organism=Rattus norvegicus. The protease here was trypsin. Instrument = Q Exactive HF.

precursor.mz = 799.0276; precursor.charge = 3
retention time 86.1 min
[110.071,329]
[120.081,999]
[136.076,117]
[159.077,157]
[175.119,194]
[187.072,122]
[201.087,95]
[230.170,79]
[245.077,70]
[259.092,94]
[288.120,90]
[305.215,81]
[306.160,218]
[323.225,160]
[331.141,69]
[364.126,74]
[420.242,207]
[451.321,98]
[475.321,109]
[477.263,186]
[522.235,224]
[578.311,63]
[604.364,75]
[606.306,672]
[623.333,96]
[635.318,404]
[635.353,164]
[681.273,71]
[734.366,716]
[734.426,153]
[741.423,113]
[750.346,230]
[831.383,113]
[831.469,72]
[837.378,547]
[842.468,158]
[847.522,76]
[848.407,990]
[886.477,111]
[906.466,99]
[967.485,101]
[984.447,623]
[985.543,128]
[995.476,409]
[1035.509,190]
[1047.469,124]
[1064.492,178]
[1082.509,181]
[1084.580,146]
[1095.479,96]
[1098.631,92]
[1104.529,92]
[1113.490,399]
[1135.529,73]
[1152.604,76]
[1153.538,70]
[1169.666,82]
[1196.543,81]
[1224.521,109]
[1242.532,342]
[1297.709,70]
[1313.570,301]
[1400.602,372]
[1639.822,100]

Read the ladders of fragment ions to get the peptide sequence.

Precursor m/z = 799.0276, charge = 3+, neutral mass = 2394.061 Da.

y series | from C-terminus | start H2O + H+ (19.018):
y1 175.119: +156.101 = R
y2 306.160: +131.041 = M
y4 522.235: +216.075 = possibly D + T, or E + S
y5 635.318: +113.083 = L/I
y6 750.346: +115.028 = D
y7 837.378: +87.032 = S
y8 984.447: +147.069 = F
y9 1113.490: +129.043 = E
y10 1242.532: +129.042 = E
y11 1313.570: +71.038 = A
y12 1400.602: +87.032 = S
Between the last y ion and the whole peptide (MH+): 994.47 = a gap of unknown composition

b ions, from the N-terminus, starting at a proton (1.007):
b1 420.242: +419.235 = D with the terminal +304.21
b2 477.263: +57.021 = G
b3 606.306: +129.043 = E
b4 734.366: +128.060 = Q
b5 848.407: +114.041 = N
b6 995.476: +147.069 = F
b7 1082.509: +87.033 = S
b8 1153.538: +71.029 = A

That gives (+304.21)-DGEQNFSAEEFSDL<216.075>MR; these steps do not settle the rest. Read L as L or I.

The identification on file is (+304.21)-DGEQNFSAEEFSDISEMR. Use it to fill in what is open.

Gap 216.075 -> SE (216.075)
Its calculated mass is 2394.061 Da, and the precursor gives 2394.061.

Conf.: 99%
Peak identities:
- 120.081: immonium F
- 848.407: b5+
- 734.366: b4+
- 606.306: b3+
- 984.447: y8+
- 837.378: y7+
- 995.476: b6+
- 635.318: y5+
- 1113.490: y9+
- 1400.602: y12+
- 1242.532: y10+
- 1313.570: y11+
- 750.346: y6+
- 522.235: y4+
- 306.160: y2+
- 420.242: b1+
- 175.119: y1+
- 477.263: b2+
- 1082.509: b7+
- 1064.492: b7-H2O+
- 159.077: int(SA)
- 187.072: int(GE)
- 831.383: b5-NH3+
- 1224.521: y10-H2O+
- 967.485: a6+
- 1095.479: y9-H2O+
- 201.087: int(AE)
- 259.092: int(EE)
- 288.120: int(SAE)
- 305.215: tag ion
- 1135.529: b8-H2O+
- 1153.538: b8+
- 578.311: a3+